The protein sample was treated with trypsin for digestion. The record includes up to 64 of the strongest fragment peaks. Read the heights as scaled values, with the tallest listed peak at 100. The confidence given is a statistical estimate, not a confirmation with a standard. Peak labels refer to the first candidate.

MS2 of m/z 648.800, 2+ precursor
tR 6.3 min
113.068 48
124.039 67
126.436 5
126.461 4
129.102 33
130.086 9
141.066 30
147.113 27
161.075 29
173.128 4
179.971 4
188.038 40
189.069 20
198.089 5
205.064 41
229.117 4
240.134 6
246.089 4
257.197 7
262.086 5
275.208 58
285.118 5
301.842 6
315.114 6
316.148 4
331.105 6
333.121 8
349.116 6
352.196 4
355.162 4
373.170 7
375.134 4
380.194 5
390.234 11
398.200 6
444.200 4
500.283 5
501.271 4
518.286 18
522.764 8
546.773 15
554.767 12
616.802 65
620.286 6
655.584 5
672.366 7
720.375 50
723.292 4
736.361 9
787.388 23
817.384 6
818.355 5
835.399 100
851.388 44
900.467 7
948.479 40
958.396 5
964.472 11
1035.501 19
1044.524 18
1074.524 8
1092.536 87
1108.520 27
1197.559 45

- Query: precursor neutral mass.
  Using (m/z − 1.00728) × 2, the mass is 1295.585 Da.

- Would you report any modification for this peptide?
  Yes; oxidation on M2.

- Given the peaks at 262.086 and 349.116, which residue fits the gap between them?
  They sit 87.030 apart, and that matches serine (S) (residue mass 87.032).

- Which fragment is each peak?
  [(147.113, "y1 +K"), (275.208, "y2 +K"), (390.234, "y3 +D"), (720.375, "y6 +AMQ"), (835.399, "y7 +D"), (948.479, "y8 +I"), (1092.536, "y10 +GS"), (546.773, "y10²⁺"), (620.286, "y11²⁺ +M(ox)"), (205.064, "b2 +GM(ox)"), (262.086, "b3 +G"), (349.116, "b4 +S"), (129.102, "y1-H2O"), (130.086, "y1-NH3"), (257.197, "y2-H2O"), (500.283, "y4-H2O"), (501.271, "y4-NH3"), (817.384, "y7-H2O"), (1074.524, "y10-H2O"), (141.066, "b2-CH4SO"), (198.089, "b3-CH4SO"), (285.118, "b4-CH4SO"), (331.105, "b4-H2O"), (958.396, "b10-CH4SO"), (616.802, "precursor-CH4SO²⁺"), (229.117, "internal ID"), (316.148, "internal SID"), (373.170, "internal GSID"), (375.134, "internal MQD")]

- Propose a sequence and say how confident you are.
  {"GM(ox)GSIDAMQDKK": "very high"}

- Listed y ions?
  y1, y2, y3, y6, y7, y8, y10 and y11.

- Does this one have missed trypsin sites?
  Missed cleavage count: 1; located after K11.

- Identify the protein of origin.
  Inosine-5'-monophosphate dehydrogenase (SMACR_02848, A0A8S8ZTT4), residues 423 to 434.

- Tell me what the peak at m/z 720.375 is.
  Ion: y6. m/z: 720.375. Corresponds to the last 6 residues (AMQDKK), charge 1+.